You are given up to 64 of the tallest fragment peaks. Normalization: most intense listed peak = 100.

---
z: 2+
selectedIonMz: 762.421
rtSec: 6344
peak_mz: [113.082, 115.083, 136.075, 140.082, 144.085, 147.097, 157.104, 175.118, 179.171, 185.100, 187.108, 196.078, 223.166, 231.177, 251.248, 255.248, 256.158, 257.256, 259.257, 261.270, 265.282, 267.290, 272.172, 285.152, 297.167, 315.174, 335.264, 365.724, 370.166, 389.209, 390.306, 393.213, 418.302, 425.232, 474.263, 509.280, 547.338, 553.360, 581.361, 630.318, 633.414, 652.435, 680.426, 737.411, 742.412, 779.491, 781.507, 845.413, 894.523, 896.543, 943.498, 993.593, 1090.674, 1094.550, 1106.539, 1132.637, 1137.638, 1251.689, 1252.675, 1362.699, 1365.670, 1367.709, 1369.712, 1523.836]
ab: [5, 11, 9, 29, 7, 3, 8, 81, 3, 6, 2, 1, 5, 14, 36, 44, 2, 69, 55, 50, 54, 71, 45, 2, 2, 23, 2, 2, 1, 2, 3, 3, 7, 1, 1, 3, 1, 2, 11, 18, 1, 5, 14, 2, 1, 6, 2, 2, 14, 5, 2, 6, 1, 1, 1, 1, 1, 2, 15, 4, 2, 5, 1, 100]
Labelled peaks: 175.118 is y1; 272.172 is y2; 630.318 is y6; 943.498 is y9; 1106.539 is y10; 418.302 is b1; 581.361 is b2; 680.426 is b3; 779.491 is b4; 894.523 is b5; 993.593 is b6; 1137.638 is b8; 1252.675 is b9; 370.166 is y3-17; 390.306 is a1; 553.360 is a2; 652.435 is a3; 1523.836 is p; 136.075 is Y immonium
Suggested sequence: (+304.21)-LYVVDVGSDPR
Match confidence: 99%
Modified residues: a TMTpro tag on the N-terminus | Chemical formula: C62[13C]7H111N15[15N]2O21 | Calculated monoisotopic mass: 1522.8316 Da | Explained intensity: 38% | Bond coverage: 9 of 10 | Residues whose order the peaks leave open: G7-S8

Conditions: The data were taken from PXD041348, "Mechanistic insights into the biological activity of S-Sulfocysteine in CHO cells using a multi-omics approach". Sample species: Cricetulus griseus. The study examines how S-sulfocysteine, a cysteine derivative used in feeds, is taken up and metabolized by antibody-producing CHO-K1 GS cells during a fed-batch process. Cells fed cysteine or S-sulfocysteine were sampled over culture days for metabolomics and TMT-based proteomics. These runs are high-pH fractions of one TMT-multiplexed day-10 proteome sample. Experimental condition: run type: fraction series; strain: CHO-K1 GS; material: cells; extract: tryptic peptides, high pH reversed-phase fraction; fraction: fraction 2. Proteins were proteolysed with trypsin. Acquired on timsTOF Pro.